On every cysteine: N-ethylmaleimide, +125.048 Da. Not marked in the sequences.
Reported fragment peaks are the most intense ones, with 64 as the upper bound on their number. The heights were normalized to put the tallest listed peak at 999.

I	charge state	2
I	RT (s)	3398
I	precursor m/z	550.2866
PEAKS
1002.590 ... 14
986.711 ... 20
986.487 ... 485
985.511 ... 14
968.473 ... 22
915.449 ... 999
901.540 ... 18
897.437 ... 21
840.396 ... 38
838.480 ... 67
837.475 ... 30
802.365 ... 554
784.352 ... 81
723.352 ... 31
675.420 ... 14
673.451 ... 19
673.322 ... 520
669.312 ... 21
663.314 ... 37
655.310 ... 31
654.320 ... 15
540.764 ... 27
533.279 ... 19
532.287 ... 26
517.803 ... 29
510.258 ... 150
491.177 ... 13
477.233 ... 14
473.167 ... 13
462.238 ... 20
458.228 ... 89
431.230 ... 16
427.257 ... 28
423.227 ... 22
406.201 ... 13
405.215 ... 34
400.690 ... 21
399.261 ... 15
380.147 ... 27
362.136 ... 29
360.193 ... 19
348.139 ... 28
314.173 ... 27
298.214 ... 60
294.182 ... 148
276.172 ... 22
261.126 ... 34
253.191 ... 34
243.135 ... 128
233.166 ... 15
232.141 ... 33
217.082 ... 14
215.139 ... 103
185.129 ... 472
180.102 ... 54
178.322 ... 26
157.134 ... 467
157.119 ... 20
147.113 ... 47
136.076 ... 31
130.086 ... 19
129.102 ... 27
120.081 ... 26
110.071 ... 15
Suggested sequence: LALEYSEFK (0.99)
Mods: none | Formula: C52H78N10O16 | Mass error: -1.0 ppm | Matched intensity: 86% | Bond coverage: 8 of 8 | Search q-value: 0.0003 | Measured neutral mass: 1098.559 Da
Assignments:
120.081: imm F
129.102: y1-H2O
130.086: y1-NH3
136.076: imm Y
147.113: y1
157.134: a2
185.129: b2
215.139: int LE-CO
217.082: int SE
243.135: int LE
276.172: y2-H2O
294.182: y2
298.214: b3
314.173: int ALE
362.136: int EYS-H2O
380.147: int EYS
399.261: a4
405.215: y3-H2O
406.201: y3-NH3
423.227: y3
427.257: b4
458.228: y7 2+
477.233: int ALEY
510.258: y4
655.310: y5-H2O
673.322: y5
784.352: y6-H2O
802.365: y6
897.437: y7-H2O
915.449: y7
968.473: y8-H2O
986.487: y8

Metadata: The study covers Yarrowia lipolytica and Rhodotorula toruloides. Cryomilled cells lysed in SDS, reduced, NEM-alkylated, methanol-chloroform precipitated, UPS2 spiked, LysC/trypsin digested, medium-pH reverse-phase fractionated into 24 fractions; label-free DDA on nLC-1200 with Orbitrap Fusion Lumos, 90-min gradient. Peptides were generated by digestion with trypsin. The fragments were produced by HCD.